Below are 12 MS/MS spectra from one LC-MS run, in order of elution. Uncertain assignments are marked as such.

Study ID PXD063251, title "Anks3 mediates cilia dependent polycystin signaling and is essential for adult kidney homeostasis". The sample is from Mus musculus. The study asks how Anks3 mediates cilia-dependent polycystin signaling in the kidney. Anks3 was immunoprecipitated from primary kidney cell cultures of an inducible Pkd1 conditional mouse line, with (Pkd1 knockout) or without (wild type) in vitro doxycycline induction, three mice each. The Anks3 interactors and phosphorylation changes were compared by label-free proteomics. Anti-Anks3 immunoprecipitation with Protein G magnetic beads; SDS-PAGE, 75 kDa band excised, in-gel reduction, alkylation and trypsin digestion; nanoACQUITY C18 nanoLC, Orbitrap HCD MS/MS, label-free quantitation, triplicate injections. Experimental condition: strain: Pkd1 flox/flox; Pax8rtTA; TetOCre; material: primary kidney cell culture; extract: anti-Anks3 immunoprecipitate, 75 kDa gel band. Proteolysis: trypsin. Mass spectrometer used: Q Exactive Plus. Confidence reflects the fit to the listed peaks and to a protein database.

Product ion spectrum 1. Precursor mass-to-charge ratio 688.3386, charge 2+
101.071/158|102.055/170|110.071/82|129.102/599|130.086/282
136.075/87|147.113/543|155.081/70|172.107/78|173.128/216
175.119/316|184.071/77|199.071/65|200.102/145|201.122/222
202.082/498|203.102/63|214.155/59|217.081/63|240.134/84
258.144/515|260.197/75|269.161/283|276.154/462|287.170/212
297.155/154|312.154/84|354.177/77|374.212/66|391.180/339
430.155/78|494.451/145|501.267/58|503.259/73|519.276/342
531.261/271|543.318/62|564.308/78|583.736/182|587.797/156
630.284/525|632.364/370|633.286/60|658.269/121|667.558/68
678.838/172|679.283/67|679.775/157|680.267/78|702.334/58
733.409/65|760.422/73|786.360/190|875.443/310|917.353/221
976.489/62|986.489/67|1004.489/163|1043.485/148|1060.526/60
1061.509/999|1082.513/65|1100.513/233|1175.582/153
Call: GGSLGEN(+0.98)QIKDEK
Certainty: 95%
Molecular formula: C56H94N16O24
Bond coverage: 10 of 12
Observed mass: 1374.663 Da
Peak labels: [(147.113, "y1"), (276.154, "y2"), (391.180, "y3"), (519.276, "y4"), (632.364, "y5"), (760.422, "y6"), (875.443, "y7"), (1004.489, "y8"), (1061.509, "y9"), (531.261, "y9^2+"), (587.797, "y10^2+"), (202.082, "b3"), (1100.513, "b11"), (129.102, "y1-18"), (130.086, "y1-17"), (258.144, "y2-18"), (501.267, "y4-18"), (986.489, "y8-18"), (1043.485, "y9-18"), (184.071, "b3-18"), (297.155, "b4-18"), (354.177, "b5-18"), (1082.513, "b11-18"), (173.128, "int(SL-28)"), (201.122, "int(SL)"), (430.155, "int(GEN(+0.98)Q)"), (101.071, "Imm-Q"), (102.055, "Imm-E")]

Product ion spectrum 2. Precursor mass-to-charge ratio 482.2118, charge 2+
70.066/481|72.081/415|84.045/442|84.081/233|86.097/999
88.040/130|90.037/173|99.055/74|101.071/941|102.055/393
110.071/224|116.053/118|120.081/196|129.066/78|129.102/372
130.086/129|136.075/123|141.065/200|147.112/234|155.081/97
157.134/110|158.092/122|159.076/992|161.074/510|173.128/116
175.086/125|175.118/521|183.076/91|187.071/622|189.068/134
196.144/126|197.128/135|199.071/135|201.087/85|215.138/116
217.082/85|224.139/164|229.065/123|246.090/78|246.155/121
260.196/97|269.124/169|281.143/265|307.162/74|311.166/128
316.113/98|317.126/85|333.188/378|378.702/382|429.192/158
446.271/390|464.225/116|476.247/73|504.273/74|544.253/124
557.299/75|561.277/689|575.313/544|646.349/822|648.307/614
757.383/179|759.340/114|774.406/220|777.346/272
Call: DAESPSW(+15.99)R
Certainty: 70%
Observed mass: 962.409 Da
Peak labels: [(175.118, "y1"), (464.225, "y3"), (561.277, "y4"), (281.143, "y4^2+"), (648.307, "y5"), (777.346, "y6"), (187.071, "b2"), (316.113, "b3"), (158.092, "y1-17"), (544.253, "y4-17"), (759.340, "y6-18"), (88.040, "a1"), (159.076, "a2"), (70.066, "Imm-P"), (84.045, "Imm-E-18"), (102.055, "Imm-E")]

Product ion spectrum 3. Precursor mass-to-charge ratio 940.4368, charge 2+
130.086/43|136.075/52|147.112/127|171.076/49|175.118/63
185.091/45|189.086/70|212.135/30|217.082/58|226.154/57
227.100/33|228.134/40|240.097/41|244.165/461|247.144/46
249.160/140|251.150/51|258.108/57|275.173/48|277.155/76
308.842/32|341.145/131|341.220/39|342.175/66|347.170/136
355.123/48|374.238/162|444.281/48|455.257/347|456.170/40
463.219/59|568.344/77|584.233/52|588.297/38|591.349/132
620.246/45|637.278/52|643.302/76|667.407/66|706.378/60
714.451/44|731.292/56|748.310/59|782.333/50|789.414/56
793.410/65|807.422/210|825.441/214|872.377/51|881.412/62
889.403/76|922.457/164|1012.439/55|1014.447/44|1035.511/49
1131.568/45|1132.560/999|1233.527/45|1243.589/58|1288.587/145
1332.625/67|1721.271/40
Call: TSSTDQQPNQSN(+0.98)FSLPK
Certainty: 99%
Molecular formula: C78H122N22O32
Bond coverage: 10 of 16
Observed mass: 1878.859 Da
Peak labels: [(147.112, "y1"), (244.165, "y2"), (444.281, "y4"), (591.349, "y5"), (706.378, "y6"), (793.410, "y7"), (1035.511, "y9"), (1132.560, "y10"), (189.086, "b2"), (620.246, "b6"), (748.310, "b7"), (130.086, "y1-17"), (226.154, "y2-18"), (1243.589, "y11-17"), (171.076, "b2-18"), (258.108, "b3-18"), (217.082, "int(TD)"), (463.219, "int(N(+0.98)FSL)")]

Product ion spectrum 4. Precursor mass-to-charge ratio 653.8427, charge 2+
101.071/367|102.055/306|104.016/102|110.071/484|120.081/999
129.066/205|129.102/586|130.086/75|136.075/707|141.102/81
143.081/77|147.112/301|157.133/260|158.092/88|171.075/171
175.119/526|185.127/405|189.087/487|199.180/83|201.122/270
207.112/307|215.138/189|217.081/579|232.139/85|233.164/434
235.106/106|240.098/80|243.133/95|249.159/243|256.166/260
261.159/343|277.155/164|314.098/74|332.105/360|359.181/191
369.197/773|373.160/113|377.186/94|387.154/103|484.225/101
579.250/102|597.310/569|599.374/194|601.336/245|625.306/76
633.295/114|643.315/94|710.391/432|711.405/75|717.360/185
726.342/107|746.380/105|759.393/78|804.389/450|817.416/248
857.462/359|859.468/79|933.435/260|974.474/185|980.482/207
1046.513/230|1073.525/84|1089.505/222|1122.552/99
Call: LAAAYALDHFSK
Certainty: 95%
Molecular formula: C61H91N15O17
Bond coverage: 7 of 11
Observed mass: 1305.671 Da
Peak labels: [(147.112, "y1"), (633.295, "y5"), (746.380, "y6"), (817.416, "y7"), (980.482, "y8"), (1122.552, "y10"), (185.127, "b2"), (256.166, "b3"), (129.102, "y1-18"), (130.086, "y1-17"), (157.133, "a2"), (110.071, "Imm-H"), (120.081, "Imm-F"), (136.075, "Imm-Y")]

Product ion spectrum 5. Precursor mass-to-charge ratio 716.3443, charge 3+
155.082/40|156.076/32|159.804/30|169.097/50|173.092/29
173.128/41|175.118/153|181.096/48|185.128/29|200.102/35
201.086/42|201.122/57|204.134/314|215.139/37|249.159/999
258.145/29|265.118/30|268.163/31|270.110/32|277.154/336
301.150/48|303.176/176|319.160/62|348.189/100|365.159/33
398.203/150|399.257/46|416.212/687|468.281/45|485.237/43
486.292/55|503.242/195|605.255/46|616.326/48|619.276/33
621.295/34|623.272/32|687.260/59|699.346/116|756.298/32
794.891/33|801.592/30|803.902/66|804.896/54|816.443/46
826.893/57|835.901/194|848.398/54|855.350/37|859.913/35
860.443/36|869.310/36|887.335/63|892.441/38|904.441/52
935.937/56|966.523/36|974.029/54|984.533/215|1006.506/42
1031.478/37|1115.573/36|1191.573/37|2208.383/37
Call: YIAEPSM(+15.99)HSMPAVTLSPN(+0.98)GK
Certainty: 80%
Other candidates: YIAEPSMHSM(+15.99)PAVTLSPN(+0.98)GK (10%)
Observed mass: 2146.011 Da
Peak labels (top candidate): [(204.134, "y2"), (319.160, "y3"), (416.212, "y4"), (503.242, "y5"), (616.326, "y6"), (816.443, "y8"), (984.533, "y10"), (1115.573, "y11"), (835.901, "y16^2+"), (935.937, "y18^2+"), (277.154, "b2"), (348.189, "b3"), (301.150, "y3-18"), (398.203, "y4-18"), (485.237, "y5-18"), (966.523, "y10-18"), (826.893, "y16-18^2+"), (249.159, "a2"), (169.097, "int(PA)"), (173.092, "int(AE-28)"), (173.128, "int(VT-28)"), (185.128, "int(IA)"), (201.086, "int(AE)"), (201.122, "int(VT)"), (215.139, "int(TL)"), (268.163, "int(PAV)"), (270.110, "int(PN(+0.98)G)"), (687.260, "int(PSM(+15.99)HSM)")]

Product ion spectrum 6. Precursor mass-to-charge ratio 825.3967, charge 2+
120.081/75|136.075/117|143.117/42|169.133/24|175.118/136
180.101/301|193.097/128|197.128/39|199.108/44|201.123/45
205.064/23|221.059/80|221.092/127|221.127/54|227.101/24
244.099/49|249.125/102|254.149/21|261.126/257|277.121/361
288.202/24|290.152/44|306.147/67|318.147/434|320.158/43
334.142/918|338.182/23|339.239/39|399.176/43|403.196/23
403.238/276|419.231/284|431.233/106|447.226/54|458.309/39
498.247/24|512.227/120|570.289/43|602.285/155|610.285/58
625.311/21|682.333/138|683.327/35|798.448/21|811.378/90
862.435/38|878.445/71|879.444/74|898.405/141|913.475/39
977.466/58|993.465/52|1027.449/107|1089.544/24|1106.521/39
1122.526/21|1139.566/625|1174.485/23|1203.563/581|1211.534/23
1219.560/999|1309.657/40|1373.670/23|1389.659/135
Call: IM(+31.99)GIPEDEQM(+15.99)GLLR
Certainty: 85%
Molecular formula: C68H116N18O25S2
Bond coverage: 9 of 13
Observed mass: 1648.779 Da
Peak labels: [(175.118, "y1"), (288.202, "y2"), (458.309, "y4"), (862.435, "y7"), (977.466, "y8"), (1106.521, "y9"), (1203.563, "y10"), (602.285, "y10^2+"), (1373.670, "y12"), (277.121, "b2"), (334.142, "b3"), (447.226, "b4"), (798.448, "y7-64"), (913.475, "y8-64"), (1139.566, "y10-64"), (570.289, "y10-64^2+"), (249.125, "a2"), (306.147, "a3"), (419.231, "a4"), (318.147, "int(M(+15.99)GL)"), (431.233, "int(M(+15.99)GLL)")]

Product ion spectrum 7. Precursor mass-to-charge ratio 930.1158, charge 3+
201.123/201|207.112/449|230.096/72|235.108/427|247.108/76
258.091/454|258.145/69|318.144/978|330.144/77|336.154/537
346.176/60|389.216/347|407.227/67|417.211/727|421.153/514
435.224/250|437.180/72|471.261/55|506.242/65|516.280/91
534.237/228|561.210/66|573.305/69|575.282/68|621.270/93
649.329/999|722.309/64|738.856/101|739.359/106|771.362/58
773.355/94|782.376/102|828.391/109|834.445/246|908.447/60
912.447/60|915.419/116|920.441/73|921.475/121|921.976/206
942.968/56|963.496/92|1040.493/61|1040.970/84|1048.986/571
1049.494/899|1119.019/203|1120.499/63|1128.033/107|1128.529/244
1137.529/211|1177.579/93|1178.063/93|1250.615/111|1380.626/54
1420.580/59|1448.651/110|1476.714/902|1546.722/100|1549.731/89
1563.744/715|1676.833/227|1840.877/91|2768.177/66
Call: AYTVVGTPC(+57.02)YISPELC(+71.04)EGKPYNQK
Certainty: 90%
Molecular formula: C124H190N30O39S2
Bond coverage: 16 of 23
Observed mass: 2787.326 Da
Peak labels: [(389.216, "y3"), (649.329, "y5"), (834.445, "y7"), (963.496, "y8"), (1137.529, "y9"), (1250.615, "y10"), (1476.714, "y12"), (738.856, "y12^2+"), (1563.744, "y13"), (782.376, "y13^2+"), (1676.833, "y14"), (920.441, "y15^2+"), (1048.986, "y17^2+"), (1128.033, "y19^2+"), (1177.579, "y20^2+"), (235.108, "b2"), (336.154, "b3"), (435.224, "b4"), (1119.019, "b20^2+"), (258.145, "y2-17"), (1120.499, "y9-17"), (1546.722, "y13-17"), (1040.493, "y17-17^2+"), (318.144, "b3-18"), (417.211, "b4-18"), (516.280, "b5-18"), (573.305, "b6-18"), (207.112, "a2"), (407.227, "a4"), (201.123, "int(TV)"), (230.096, "int(PC(+57.02)-28)"), (258.091, "int(PC(+57.02))"), (421.153, "int(PC(+57.02)Y)"), (534.237, "int(PC(+57.02)YI)"), (621.270, "int(PC(+57.02)YIS)"), (739.359, "y12^2+ 13C"), (1049.494, "y17^2+ 13C"), (1128.529, "y19^2+ 13C")]

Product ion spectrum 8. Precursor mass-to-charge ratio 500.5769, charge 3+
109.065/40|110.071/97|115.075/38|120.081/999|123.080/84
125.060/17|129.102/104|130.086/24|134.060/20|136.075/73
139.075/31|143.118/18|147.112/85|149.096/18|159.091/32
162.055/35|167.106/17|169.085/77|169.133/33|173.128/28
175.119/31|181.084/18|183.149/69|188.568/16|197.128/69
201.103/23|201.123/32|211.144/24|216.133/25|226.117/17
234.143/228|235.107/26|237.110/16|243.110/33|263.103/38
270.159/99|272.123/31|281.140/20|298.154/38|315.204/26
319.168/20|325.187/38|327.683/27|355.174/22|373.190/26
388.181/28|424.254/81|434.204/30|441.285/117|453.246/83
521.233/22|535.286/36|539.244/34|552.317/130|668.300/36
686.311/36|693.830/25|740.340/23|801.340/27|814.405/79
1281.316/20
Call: VPLNQFDFSW(+31.99)SK
Certainty: 90%
Molecular formula: C70H98N16O21
Bond coverage: 8 of 11
Observed mass: 1498.709 Da
Peak labels: [(147.112, "y1"), (234.143, "y2"), (539.244, "y4"), (686.311, "y5"), (801.340, "y6"), (197.128, "b2"), (424.254, "b4"), (552.317, "b5"), (814.405, "b7"), (129.102, "y1-18"), (130.086, "y1-17"), (216.133, "y2-18"), (109.065, "y2-17^2+"), (434.204, "y3-18"), (521.233, "y4-18"), (668.300, "y5-18"), (535.286, "b5-17"), (169.133, "a2"), (183.149, "int(PL-28)"), (211.144, "int(PL)"), (235.107, "int(FS)"), (243.110, "int(NQ)"), (263.103, "int(FD)"), (325.187, "int(PLN)"), (453.246, "int(PLNQ)"), (120.081, "Imm-F"), (159.091, "Imm-W")]

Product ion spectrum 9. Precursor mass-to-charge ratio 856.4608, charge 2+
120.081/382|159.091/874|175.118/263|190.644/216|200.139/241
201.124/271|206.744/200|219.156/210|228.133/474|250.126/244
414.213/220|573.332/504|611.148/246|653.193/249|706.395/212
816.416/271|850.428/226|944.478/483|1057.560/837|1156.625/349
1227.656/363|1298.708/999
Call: NLWAAVLQQN(+0.98)GVLER
Certainty: 98%
Molecular formula: C76H122N22O23
Bond coverage: 9 of 14
Observed mass: 1710.907 Da
Peak labels: [(175.118, "y1"), (573.332, "y5"), (816.416, "y7"), (944.478, "y8"), (1057.560, "y9"), (1156.625, "y10"), (1227.656, "y11"), (1298.708, "y12"), (228.133, "b2"), (414.213, "b3"), (200.139, "a2"), (159.091, "Imm-W")]

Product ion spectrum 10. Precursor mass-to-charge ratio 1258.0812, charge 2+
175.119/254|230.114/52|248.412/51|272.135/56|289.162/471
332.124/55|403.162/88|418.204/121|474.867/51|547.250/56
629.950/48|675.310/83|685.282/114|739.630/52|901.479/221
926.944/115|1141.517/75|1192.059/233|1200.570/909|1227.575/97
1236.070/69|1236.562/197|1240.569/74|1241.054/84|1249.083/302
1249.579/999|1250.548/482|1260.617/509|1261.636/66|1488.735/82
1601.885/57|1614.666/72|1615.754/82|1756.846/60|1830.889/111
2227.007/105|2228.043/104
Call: DFSALESQLQDTQELLQEENR + a sodium ion in place of a proton (+21.982 Da) (site open)
Certainty: 40%
Observed mass: 2514.148 Da
Peak labels: [(175.119, "y1"), (289.162, "y2"), (418.204, "y3"), (547.250, "y4"), (675.310, "y5"), (901.479, "y7"), (1830.889, "y15"), (685.282, "b6"), (1141.517, "b10"), (1614.666, "b14"), (2227.007, "b19"), (272.135, "y2-17"), (1249.083, "p-18^2+"), (1249.579, "p-17^2+"), (230.114, "int(TQ)")]

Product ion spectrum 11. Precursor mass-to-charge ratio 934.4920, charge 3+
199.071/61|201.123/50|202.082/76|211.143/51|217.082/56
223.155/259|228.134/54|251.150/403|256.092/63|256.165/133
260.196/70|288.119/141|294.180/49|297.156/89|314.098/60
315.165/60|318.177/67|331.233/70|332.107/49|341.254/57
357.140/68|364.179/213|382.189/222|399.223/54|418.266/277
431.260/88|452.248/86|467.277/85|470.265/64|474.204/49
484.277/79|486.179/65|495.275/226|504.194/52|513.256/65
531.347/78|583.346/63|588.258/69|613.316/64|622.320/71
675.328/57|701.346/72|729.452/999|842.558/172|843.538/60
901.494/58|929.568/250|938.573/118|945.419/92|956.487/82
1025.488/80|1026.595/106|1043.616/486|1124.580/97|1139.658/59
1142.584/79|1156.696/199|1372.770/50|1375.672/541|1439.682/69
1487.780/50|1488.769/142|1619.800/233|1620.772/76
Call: VGVLDC(+71.04)ALNSVTADSEINSLPTISALK
Certainty: 70%
Observed mass: 2800.454 Da
Peak labels: [(260.196, "y2"), (331.233, "y3"), (418.266, "y4"), (531.347, "y5"), (729.452, "y7"), (929.568, "y9"), (1043.616, "y10"), (1156.696, "y11"), (1372.770, "y13"), (1487.780, "y14"), (256.165, "b3"), (484.277, "b5"), (956.487, "b9"), (1142.584, "b11"), (201.123, "y4-17^2+"), (1026.595, "y10-17"), (1139.658, "y11-17"), (1124.580, "b11-18"), (288.119, "int(TAD)"), (297.156, "int(LNS-18)"), (314.098, "int(DSE-18)"), (315.165, "int(LNS)"), (332.107, "int(DSE)"), (399.223, "int(SLPT)"), (474.204, "int(LDC(+71.04)A)"), (583.346, "int(PTISAL)")]

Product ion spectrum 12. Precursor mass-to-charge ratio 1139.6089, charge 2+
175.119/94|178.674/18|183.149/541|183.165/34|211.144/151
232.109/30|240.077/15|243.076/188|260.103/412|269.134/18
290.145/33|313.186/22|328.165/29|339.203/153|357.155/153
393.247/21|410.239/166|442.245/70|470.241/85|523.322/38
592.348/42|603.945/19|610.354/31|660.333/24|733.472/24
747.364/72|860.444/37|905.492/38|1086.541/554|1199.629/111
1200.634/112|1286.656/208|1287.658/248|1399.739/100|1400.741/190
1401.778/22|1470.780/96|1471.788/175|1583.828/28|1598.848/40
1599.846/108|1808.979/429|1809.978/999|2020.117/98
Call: GW(+15.99)PIPLQALSLPELSGALEDR
Certainty: 75%
Observed mass: 2277.203 Da
Peak labels: [(175.119, "y1"), (290.145, "y2"), (660.333, "y6"), (747.364, "y7"), (860.444, "y8"), (1086.541, "y10"), (1199.629, "y11"), (1286.656, "y12"), (1399.739, "y13"), (1470.780, "y14"), (1598.848, "y15"), (1808.979, "y17"), (260.103, "b2"), (357.155, "b3"), (470.241, "b4"), (1400.741, "b13-18"), (232.109, "a2"), (442.245, "a4"), (183.149, "int(PI-28)"), (211.144, "int(PI)"), (313.186, "int(LQA)"), (339.203, "int(PLQ)"), (410.239, "int(PLQA)"), (523.322, "int(PLQAL)"), (610.354, "int(PLQALS)"), (1200.634, "y11 13C"), (1287.658, "y12 13C")]